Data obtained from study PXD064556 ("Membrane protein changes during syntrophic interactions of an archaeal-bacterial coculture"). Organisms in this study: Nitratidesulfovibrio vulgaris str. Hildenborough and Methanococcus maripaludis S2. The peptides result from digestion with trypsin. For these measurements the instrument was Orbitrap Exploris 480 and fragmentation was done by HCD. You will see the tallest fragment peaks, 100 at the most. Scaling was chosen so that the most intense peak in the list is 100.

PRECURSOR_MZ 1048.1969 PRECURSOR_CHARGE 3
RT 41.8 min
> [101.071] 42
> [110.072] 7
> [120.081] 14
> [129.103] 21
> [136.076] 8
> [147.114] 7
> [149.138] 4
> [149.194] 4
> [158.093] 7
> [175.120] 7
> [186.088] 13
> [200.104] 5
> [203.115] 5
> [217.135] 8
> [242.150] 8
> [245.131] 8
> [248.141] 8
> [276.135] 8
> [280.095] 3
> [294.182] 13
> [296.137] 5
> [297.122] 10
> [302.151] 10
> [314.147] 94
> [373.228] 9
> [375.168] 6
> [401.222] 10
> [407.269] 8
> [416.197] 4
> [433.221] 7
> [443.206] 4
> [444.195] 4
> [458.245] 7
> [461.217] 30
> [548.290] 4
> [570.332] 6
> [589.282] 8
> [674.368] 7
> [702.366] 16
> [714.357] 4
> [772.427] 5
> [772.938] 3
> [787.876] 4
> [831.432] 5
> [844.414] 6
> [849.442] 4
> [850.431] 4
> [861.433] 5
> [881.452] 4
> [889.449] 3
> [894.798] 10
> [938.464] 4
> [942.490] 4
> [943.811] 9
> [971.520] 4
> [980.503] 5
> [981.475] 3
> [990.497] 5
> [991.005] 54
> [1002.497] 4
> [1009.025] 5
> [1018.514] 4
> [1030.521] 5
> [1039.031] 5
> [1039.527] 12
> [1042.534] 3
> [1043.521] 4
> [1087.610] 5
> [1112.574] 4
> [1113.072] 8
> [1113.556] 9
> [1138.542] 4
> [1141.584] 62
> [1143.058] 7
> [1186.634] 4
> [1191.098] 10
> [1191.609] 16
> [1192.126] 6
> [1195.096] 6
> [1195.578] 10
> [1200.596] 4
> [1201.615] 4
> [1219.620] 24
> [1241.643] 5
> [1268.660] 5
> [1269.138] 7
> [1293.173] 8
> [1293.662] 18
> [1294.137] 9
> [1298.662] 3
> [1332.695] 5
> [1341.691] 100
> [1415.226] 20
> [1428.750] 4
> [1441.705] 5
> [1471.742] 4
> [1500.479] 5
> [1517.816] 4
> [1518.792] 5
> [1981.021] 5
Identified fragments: y1 +K at 147.114; y2 +F at 294.182; y3 +I at 407.269; y4 +Y at 570.332; y6 +NF at 831.432; y9 +GGG at 1002.497; y11 +PT at 1200.596; y14 +PGS at 1441.705; y18++ at 942.490; y19 +P at 1981.021; y19++ at 991.005; y21++ +ML at 1113.072; y22++ +G at 1141.584; y23++ +V at 1191.098; y24++ +G at 1219.620; y25++ +F at 1293.173; y26++ +P at 1341.691; y27++ +F at 1415.226; y27+++ at 943.811; b2 +NA at 186.088; b3 +Q at 314.147; b4 +F at 461.217; b8 at 861.433; y1-H2O at 129.103; y20-NH3++ at 1039.031; y26-H2O++ at 1332.695; b3-H2O at 296.137; b3-NH3 at 297.122; b4-H2O at 443.206; b4-NH3 at 444.195; b8-NH3 at 844.414; b12-H2O at 1241.643; a2 at 158.093; a4 at 433.221; prec-NH3+++ at 1042.534; internal AQ at 200.104; internal FP-CO at 217.135; internal FP at 245.131; internal QF-CO at 248.141; internal QF at 276.135; internal PFG at 302.151; internal PFGV at 401.222; internal PFGVG at 458.245; internal PFGVGM at 589.282; immonium Q at 101.071; immonium F at 120.081; immonium Y at 136.076; y23++ isotope at 1191.609
Candidate: NAQFPFGVGMLPANTRPGSPTGGGNFYIFK (confidence 99%)
Formula: C145H212N38O39S; Theoretical neutral mass: 3141.5495 Da; Cleavages seen: 18 of 29; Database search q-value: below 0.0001; Protein match: ABC transporter, periplasmic substrate-binding protein (DVU_3162, Q725I7); Order not shown by the fragments: N1-A2, M10-L11, A13-R16, P17-S19, P20-T21, N25-F26